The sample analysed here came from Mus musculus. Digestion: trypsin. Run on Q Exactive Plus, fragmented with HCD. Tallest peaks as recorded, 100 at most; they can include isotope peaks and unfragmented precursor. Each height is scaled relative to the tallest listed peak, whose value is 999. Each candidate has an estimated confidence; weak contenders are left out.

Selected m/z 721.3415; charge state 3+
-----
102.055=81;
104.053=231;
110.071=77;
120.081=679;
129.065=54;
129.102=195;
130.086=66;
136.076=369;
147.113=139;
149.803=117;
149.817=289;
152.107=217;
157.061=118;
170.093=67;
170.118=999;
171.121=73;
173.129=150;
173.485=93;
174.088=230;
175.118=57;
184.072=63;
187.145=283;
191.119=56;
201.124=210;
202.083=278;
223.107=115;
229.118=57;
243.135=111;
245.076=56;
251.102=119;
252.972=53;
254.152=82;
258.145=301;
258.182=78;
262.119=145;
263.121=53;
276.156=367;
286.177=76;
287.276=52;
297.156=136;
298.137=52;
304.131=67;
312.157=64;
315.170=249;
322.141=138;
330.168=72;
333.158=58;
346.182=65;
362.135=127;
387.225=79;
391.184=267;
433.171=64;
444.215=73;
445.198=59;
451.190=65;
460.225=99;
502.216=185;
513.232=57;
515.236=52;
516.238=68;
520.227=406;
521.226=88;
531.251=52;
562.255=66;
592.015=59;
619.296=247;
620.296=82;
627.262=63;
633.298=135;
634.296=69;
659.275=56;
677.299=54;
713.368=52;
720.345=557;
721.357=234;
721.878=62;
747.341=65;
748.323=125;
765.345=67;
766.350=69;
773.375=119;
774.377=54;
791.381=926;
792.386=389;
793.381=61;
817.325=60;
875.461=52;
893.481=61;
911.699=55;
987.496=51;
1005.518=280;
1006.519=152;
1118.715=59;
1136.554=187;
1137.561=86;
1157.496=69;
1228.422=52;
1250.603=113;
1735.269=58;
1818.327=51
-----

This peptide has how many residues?
Length: 18 residues.

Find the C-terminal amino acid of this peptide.
Lysine, written K.

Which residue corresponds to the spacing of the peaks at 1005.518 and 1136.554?
Gap: 131.036 | Match: methionine (M) | Residue mass: 131.040

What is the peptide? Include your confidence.
  NSLESYAFNMK(+86.04)ATVEDEK (90%)

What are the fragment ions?
ion	m/z
y1	147.113
y2	276.156
y3	391.184
y4	520.227
y5	619.296
y7	791.381
y8	1005.518
y9	1136.554
y10	1250.603
b2	202.083
b3	315.170
b4	444.215
b7	765.345
b10	1157.496
y1-H2O	129.102
y1-NH3	130.086
y2-H2O	258.145
y4-H2O	502.216
y7-H2O	773.375
y8-H2O	987.496
b2-H2O	184.072
b3-H2O	297.156
b3-NH3	298.137
b5-H2O	513.232
b7-H2O	747.341
b7-NH3	748.323
a2	174.088
int SL-CO	173.129
int SL	201.124
int SY-CO	223.107
int VE	229.118
int LE	243.135
int ED	245.076
int SY	251.102
int K(+86.04)A-CO	258.182
int FN	262.119
int K(+86.04)A	286.177
int SYA-H2O	304.131
int SLE-H2O	312.157
int SYA	322.141
int SLE	330.168
int AFN	333.158
int MK(+86.04)	346.182
int K(+86.04)AT	387.225
int TVED	445.198
int NMK(+86.04)	460.225
imm. E	102.055
imm. M	104.053
imm. F	120.081
imm. Y	136.076
int FN isotope	263.121
y4 isotope	521.226
y5 isotope	620.296
y7-H2O isotope	774.377
y7 isotope	792.386
y8 isotope	1006.519
y9 isotope	1137.561